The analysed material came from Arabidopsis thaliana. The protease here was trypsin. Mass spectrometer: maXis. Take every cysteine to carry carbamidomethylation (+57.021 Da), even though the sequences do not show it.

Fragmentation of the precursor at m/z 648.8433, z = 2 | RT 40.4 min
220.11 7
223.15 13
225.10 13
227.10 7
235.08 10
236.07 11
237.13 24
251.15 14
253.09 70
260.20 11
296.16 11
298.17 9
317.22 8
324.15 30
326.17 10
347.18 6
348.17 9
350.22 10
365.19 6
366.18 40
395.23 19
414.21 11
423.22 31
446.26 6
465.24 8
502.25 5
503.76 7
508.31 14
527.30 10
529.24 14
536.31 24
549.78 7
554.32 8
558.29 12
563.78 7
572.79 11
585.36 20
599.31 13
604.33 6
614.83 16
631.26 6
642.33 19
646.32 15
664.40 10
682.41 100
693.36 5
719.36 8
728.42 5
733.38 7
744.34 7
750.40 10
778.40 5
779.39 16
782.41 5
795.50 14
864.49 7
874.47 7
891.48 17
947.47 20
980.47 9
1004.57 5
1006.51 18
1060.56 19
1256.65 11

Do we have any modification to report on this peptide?
No, nothing to report.

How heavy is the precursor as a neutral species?
Computed: 1295.672 Da. Method: (m/z − 1.00728) × 2.

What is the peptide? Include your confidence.
VHIDIDSAEIGK
ID confidence: very high
Lower-ranked matches: n/a

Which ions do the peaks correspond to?
b2: 237.13
y9: 947.47
y10: 1060.56
y11²⁺: 599.31
b3: 350.22
b9: 980.47
y3: 317.22
y7: 719.36
b4: 465.24
y6: 604.33
y4: 446.26
b6²⁺: 347.18
b6: 693.36

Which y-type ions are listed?
y3, y4, y6, y7, y9, y10 and y11.